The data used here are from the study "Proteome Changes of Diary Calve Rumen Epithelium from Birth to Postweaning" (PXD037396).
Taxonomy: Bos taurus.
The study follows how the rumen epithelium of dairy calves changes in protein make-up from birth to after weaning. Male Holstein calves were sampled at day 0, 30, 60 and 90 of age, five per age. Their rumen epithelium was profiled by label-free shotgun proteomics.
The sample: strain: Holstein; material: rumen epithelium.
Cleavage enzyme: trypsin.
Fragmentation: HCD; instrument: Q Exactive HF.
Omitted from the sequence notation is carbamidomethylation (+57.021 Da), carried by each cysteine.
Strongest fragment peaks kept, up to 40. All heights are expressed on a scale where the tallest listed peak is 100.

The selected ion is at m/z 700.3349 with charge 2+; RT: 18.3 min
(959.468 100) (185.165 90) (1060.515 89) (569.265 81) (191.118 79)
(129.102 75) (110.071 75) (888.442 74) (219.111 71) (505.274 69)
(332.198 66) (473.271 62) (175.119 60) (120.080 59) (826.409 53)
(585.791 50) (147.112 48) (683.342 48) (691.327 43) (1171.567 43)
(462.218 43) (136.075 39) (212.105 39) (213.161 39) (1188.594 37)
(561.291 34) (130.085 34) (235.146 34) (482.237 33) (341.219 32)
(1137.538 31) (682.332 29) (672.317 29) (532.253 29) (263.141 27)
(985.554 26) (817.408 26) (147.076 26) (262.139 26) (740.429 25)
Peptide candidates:
#1 VYSSHTGYPGGFK: 90%
Precursor mass error: -1.1 ppm
What each peak is: 110.07 -> H immonium | 120.08 -> F immonium | 129.10 -> y(1)-H2O | 130.09 -> y(1)-NH3 | 136.08 -> Y immonium | 147.11 -> y(1) | 235.15 -> a(2) | 263.14 -> b(2) | 482.24 -> y(9)++ | 505.27 -> y(5) | 569.27 -> y(11)++ | 691.33 -> precursor-H2O++ | 826.41 -> y(8) | 1137.54 -> y(11)
Probably co-isolated: LVQTAAQQVAEDK [z=2] - 213.16 -> b(2) | 262.14 -> y(2) | 341.22 -> b(3) | 462.22 -> y(4) | 561.29 -> y(5) | 817.41 -> y(7) | 888.44 -> y(8)